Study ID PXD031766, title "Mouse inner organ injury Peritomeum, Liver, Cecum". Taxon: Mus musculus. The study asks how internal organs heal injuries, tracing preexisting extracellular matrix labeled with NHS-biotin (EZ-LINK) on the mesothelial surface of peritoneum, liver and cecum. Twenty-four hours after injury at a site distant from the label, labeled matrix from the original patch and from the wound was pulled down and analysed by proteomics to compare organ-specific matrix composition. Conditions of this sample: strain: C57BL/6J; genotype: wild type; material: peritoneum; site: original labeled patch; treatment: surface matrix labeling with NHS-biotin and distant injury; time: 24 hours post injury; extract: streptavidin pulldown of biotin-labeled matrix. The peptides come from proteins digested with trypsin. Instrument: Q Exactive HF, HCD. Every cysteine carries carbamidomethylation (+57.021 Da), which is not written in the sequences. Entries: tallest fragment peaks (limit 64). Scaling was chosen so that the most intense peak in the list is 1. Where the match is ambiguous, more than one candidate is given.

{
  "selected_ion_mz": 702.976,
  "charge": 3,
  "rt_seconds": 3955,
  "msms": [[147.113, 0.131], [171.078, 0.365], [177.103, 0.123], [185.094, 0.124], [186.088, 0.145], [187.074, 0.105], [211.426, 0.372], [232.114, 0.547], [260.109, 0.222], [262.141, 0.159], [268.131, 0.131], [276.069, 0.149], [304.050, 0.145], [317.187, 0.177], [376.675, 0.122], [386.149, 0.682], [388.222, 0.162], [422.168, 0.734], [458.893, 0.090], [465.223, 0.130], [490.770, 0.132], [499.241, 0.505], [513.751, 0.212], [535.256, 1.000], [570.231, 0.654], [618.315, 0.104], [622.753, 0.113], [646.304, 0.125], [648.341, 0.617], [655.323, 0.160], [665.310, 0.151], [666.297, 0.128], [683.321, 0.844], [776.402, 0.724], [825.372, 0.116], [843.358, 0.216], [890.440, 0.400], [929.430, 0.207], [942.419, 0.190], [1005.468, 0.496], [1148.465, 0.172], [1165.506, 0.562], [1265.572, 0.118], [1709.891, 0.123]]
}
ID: PSPCQICVCDNGAILCDK 0.99
PTMs: only the fixed ones | Monoisotopic mass: 2105.9003 Da | Intensity explained: 70% | Backbone bonds with an ion: 13 of 17 | Protein: Collagen alpha-2(V) chain (Col5a2, Q3U962) | Protein positions: 55-72 | Precursor neutral mass: 2105.906 Da | Order not fixed by the main ion series: P1-S2, P3-Q5, G12-A13
Assignments:
mz,ion
147.113,y1
262.141,y2
422.168,y3
535.256,y4
268.131,y4(2+)
648.341,y5
776.402,y7
890.440,y8
1005.468,y9
1165.506,y10
185.094,b2
570.231,b5
683.321,b6
843.358,b7
942.419,b8
1148.465,y10-17
665.310,b6-18
666.297,b6-17
655.323,a6
232.114,CV-28 internal
260.109,CV internal
386.149,PCQ internal